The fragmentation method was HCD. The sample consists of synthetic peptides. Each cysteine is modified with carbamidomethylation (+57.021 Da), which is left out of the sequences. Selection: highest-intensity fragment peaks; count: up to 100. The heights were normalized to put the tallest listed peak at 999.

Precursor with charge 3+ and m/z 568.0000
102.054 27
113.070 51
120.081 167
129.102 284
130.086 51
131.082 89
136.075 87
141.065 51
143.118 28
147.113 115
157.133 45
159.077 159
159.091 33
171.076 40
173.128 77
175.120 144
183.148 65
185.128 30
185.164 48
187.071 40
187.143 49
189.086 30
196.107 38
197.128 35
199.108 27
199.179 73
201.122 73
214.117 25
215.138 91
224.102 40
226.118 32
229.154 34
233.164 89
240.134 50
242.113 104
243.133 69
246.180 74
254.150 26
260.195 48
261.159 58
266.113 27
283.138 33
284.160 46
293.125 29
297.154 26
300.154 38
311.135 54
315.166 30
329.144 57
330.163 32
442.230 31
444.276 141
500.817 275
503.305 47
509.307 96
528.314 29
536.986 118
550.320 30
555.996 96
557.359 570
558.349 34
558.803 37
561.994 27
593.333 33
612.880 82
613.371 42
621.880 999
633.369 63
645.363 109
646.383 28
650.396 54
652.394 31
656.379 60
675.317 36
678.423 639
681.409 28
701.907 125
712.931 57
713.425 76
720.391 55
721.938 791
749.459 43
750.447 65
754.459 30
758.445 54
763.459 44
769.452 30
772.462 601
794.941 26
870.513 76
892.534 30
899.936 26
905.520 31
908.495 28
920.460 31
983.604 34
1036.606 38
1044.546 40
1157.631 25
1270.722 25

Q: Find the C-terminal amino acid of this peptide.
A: Arginine (R)

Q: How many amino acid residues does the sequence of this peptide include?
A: Residues: 16.

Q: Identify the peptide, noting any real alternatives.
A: GTTSLEILTLTRAGIR (prob. 99%)

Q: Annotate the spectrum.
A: 175.120: y(1), 444.276: y(8)++, 500.817: y(9)++, 557.359: y(10)++, 621.880: y(11)++, 678.423: y(12)++, 721.938: y(13)++, 772.462: y(14)++, 159.077: b(2), 656.379: y(6)-NH3, 870.513: y(8)-NH3, 983.604: y(9)-NH3, 612.880: y(11)-H2O++, 613.371: y(11)-NH3++, 712.931: y(13)-H2O++, 713.425: y(13)-NH3++, 763.459: y(14)-H2O++, 141.065: b(2)-H2O, 242.113: b(3)-H2O, 329.144: b(4)-H2O, 442.230: b(5)-H2O, 131.082: a(2), 561.994: p-H2O+++, 171.076: int. TS-H2O, 173.128: int. SL-CO, 187.143: int. LT-CO, 189.086: int. TS, 197.128: int. LT-H2O, 201.122: int. SL, 215.138: int. LT, 243.133: int. LE, 102.054: Imm-E

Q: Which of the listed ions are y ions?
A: y1, y8, y9, y10, y11, y12, y13 and y14.

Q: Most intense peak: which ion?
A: What appears at m/z 621.880 is y(11)++, namely the last 11 residues (EILTLTRAGIR), charge 2+.

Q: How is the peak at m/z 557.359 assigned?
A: You are looking at y(10)++ at m/z 557.359, which corresponds to the last 10 residues (ILTLTRAGIR), charge 2+.

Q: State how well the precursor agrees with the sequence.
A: By calculation the m/z is 568.0001, which means an error of -0.2 ppm.